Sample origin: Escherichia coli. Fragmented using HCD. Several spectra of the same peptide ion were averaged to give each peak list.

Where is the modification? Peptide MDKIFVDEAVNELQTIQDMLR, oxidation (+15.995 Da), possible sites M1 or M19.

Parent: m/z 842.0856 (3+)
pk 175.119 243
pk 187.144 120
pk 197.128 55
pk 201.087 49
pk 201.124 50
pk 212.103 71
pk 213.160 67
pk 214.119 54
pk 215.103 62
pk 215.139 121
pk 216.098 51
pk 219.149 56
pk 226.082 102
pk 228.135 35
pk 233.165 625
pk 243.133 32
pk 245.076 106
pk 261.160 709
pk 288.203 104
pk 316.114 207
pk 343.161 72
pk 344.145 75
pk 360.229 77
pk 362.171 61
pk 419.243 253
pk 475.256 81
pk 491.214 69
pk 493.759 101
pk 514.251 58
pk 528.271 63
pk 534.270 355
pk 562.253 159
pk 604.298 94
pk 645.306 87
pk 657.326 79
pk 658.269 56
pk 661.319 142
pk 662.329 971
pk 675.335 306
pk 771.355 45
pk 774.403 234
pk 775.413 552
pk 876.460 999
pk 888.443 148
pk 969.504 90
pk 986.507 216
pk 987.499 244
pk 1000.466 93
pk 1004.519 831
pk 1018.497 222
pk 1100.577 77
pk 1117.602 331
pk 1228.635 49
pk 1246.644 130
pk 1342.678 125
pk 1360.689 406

The peptide is M(ox)DKIFVDEAVNELQTIQDMLR; the site is M1. y_5 at 662.329, y_7 at 876.460 and y_8 at 1004.519 will fit M1 but will not fit M19.

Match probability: 99%
Peak identities:
| m/z | ion |
|---|---|
| 175.119 | y_1 |
| 288.203 | y_2 |
| 419.243 | y_3 |
| 534.270 | y_4 |
| 662.329 | y_5 |
| 775.413 | y_6 |
| 876.460 | y_7 |
| 1004.519 | y_8 |
| 1117.602 | y_9 |
| 1246.644 | y_10 |
| 1360.689 | y_11 |
| 645.306 | y_5-17 |
| 986.507 | y_8-18 |
| 987.499 | y_8-17 |
| 493.759 | y_8-18^2 |
| 1100.577 | y_9-17 |
| 1228.635 | y_10-18 |
| 1342.678 | y_11-18 |
| 187.144 | int TI-28 |
| 197.128 | int TI-18 |
| 201.087 | int EA |
| 214.119 | int VN |
| 215.103 | int VD |
| 215.139 | int TI |
| 233.165 | int IF-28 |
| 243.133 | int EL |
| 245.076 | int DE |
| 261.160 | int IF |
| 316.114 | int DEA |
| 343.161 | int VNE |
| 344.145 | int VDE |
| 360.229 | int IFV |
| 362.171 | int FVD |
| 475.256 | int IFVD |
| 491.214 | int FVDE |